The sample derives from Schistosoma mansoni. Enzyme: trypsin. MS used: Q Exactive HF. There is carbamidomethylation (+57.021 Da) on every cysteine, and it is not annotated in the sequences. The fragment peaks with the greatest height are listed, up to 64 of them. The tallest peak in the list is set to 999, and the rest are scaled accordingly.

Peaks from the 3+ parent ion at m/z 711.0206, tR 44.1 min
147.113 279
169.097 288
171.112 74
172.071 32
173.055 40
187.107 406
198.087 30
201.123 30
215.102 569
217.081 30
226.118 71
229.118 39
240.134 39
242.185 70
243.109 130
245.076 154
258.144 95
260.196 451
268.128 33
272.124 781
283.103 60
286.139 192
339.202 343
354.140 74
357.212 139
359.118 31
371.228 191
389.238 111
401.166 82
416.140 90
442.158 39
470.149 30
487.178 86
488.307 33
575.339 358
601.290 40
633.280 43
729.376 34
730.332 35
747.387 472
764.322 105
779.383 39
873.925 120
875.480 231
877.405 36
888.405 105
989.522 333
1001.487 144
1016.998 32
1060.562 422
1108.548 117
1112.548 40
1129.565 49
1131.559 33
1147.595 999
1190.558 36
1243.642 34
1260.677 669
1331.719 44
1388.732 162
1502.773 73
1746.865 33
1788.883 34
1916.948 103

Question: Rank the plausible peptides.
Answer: VDGLDENGALSANKGDSVELK
P(correct): 99%

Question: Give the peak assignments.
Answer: y1 (147.113); y2 (260.196); y3 (389.238); y4 (488.307); y5 (575.339); y7 (747.387); y8 (875.480); y9 (989.522); y10 (1060.562); y11 (1147.595); y12 (1260.677); y13 (1331.719); y14 (1388.732); y15 (1502.773); y17++ (873.925); y19 (1916.948); b2 (215.102); b3 (272.124); y2-H2O (242.185); y3-H2O (371.228); y7-H2O (729.376); y12-NH3 (1243.642); a2 (187.107); int. GL (171.112); int. NG (172.071); int. DG (173.055); int. LS (201.123); int. DE-CO (217.081); int. LD (229.118); int. NGA (243.109); int. DE (245.076); int. DGL (286.139); int. DEN (359.118); int. DGLD (401.166); int. DENG (416.140)

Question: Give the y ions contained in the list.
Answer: y1, y2, y3, y4, y5, y7, y8, y9, y10, y11, y12, y13, y14, y15, y17 and y19.

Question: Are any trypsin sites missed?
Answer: 1 found, after K14.

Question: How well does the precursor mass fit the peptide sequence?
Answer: The calculated value is m/z 711.0220, and the resulting error is -1.9 ppm.